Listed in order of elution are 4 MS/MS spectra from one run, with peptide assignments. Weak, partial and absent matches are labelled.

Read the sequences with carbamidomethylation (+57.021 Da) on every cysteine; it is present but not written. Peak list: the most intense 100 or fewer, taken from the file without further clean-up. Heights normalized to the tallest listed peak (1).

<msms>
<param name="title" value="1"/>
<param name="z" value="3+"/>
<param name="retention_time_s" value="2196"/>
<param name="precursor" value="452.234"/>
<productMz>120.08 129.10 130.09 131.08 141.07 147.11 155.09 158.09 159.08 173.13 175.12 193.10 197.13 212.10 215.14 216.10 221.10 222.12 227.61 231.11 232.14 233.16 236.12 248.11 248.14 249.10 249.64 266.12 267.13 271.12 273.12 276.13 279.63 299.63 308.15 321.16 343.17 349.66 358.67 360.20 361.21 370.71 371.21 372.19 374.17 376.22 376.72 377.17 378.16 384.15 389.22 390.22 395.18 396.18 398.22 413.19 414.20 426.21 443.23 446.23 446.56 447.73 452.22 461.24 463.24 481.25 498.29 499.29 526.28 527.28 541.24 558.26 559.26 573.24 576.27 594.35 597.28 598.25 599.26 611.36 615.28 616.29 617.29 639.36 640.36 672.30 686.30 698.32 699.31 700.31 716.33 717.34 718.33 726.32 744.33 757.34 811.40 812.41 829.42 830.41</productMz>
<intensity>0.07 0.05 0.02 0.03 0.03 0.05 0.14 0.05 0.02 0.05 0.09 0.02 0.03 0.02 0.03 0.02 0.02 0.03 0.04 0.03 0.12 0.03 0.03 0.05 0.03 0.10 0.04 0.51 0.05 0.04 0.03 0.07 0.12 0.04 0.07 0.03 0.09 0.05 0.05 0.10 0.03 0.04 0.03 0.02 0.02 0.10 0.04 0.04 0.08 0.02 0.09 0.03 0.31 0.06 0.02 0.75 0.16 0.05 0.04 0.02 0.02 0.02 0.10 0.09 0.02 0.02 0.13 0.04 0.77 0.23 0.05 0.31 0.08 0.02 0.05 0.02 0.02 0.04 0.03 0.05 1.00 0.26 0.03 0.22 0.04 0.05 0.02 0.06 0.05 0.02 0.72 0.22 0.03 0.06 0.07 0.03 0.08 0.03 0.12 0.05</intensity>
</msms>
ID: no peptide assigned

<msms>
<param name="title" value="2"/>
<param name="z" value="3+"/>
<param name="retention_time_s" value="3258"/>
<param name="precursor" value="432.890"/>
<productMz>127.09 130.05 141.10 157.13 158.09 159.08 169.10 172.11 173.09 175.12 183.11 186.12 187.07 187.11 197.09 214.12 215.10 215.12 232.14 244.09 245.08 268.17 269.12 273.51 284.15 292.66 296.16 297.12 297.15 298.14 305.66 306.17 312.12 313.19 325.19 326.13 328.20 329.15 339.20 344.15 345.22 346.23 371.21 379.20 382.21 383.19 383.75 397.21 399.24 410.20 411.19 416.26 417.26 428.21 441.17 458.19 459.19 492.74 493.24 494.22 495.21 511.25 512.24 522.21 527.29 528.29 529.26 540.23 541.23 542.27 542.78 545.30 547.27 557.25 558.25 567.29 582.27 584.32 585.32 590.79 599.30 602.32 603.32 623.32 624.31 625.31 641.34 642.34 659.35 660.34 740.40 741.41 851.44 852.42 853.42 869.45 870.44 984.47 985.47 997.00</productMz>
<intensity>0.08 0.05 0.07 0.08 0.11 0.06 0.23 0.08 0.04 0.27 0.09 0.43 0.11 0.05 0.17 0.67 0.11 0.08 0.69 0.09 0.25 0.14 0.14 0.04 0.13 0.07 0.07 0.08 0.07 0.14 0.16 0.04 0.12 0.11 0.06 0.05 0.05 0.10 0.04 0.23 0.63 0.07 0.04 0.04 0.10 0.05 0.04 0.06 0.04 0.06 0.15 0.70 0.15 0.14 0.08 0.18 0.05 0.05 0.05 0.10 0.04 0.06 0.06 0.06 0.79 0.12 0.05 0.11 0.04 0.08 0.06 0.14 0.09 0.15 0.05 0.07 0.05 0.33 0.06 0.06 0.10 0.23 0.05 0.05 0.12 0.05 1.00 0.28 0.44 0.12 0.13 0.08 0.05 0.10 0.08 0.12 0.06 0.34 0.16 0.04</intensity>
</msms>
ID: unassigned

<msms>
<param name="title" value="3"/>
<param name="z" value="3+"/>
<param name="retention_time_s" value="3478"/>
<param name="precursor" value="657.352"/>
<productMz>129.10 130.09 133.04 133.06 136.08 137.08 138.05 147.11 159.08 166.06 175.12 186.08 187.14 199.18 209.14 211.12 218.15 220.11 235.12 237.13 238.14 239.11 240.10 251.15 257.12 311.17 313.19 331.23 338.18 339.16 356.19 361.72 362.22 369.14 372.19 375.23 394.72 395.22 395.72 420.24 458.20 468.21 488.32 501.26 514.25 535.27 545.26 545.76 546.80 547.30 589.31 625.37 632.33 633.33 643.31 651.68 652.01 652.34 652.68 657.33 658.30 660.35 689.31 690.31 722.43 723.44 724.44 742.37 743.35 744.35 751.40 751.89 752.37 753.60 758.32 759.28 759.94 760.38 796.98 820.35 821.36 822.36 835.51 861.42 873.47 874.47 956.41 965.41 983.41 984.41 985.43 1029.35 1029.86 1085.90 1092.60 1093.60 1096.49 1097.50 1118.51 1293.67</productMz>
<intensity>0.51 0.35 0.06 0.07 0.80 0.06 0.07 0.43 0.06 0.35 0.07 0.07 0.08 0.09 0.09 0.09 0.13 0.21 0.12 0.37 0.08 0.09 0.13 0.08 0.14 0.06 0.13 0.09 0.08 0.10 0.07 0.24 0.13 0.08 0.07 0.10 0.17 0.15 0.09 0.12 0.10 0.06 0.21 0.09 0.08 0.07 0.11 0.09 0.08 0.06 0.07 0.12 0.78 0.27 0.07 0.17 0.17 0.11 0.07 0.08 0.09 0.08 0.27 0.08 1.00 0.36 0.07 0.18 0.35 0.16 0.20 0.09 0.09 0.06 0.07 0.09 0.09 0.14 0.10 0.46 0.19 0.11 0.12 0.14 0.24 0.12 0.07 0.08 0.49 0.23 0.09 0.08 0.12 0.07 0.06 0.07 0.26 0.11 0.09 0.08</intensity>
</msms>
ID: QQVLHAGSGPCLPHLLSR [0.99]
Fragment ions: 175.12 -> y1; 375.23 -> y3; 488.32 -> y4; 625.37 -> y5; 313.19 -> y5^2+; 722.43 -> y6; 361.72 -> y6^2+; 835.51 -> y7; 1092.60 -> y9; 546.80 -> y9^2+; 1293.67 -> y12; 751.40 -> y14^2+; 257.12 -> b2; 356.19 -> b3; 742.37 -> y14-H2O^2+; 239.11 -> b2-H2O; 240.10 -> b2-NH3; 338.18 -> b3-H2O; 339.16 -> b3-NH3; 589.31 -> b5-NH3; 660.35 -> b6-NH3; 861.42 -> b9-NH3; 1118.51 -> b11-NH3; 651.68 -> precursor-NH3^3+; 133.04 -> imm C(cam); 362.22 -> y6^2+ isotope; 547.30 -> y9^2+ isotope; 652.01 -> precursor-NH3^3+ isotope; 652.34 -> precursor-NH3^3+ 2nd isotope; 723.44 -> y6 isotope; 724.44 -> y6 2nd isotope; 1093.60 -> y9 isotope

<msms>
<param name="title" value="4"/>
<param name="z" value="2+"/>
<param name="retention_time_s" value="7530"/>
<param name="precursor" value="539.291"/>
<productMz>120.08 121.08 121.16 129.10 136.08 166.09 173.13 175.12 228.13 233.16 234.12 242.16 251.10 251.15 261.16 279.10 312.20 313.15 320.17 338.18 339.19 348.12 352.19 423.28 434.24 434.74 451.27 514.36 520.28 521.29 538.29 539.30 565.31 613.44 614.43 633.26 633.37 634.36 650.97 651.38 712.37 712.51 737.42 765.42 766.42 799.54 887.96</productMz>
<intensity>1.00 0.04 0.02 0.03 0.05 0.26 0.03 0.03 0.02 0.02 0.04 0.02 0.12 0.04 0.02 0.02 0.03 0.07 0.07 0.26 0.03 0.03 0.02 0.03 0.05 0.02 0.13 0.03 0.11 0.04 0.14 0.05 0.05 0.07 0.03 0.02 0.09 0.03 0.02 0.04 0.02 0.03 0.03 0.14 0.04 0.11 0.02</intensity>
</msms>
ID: SIHLSINFF [0.99]
Fragment ions: 166.09 -> y1; 313.15 -> y2; 338.18 -> b3; 451.27 -> b4; 651.38 -> b6; 765.42 -> b7; 320.17 -> b3-H2O; 520.28 -> b5-H2O; 633.37 -> b6-H2O; 173.13 -> a2; 228.13 -> int(IN); 251.15 -> int(IH); 120.08 -> imm F; 121.08 -> imm F isotope; 339.19 -> b3 isotope; 521.29 -> b5-H2O isotope; 766.42 -> b7 isotope

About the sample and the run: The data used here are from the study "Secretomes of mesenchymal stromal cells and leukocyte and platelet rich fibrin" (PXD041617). Sample from Homo sapiens. Recorded for this sample: material: L-PRF conditioned medium; extract: conditioned medium, 3 kDa ultrafiltration. The peptides result from digestion with trypsin. Instrument used: LTQ Orbitrap Elite. Fragmentation used: HCD.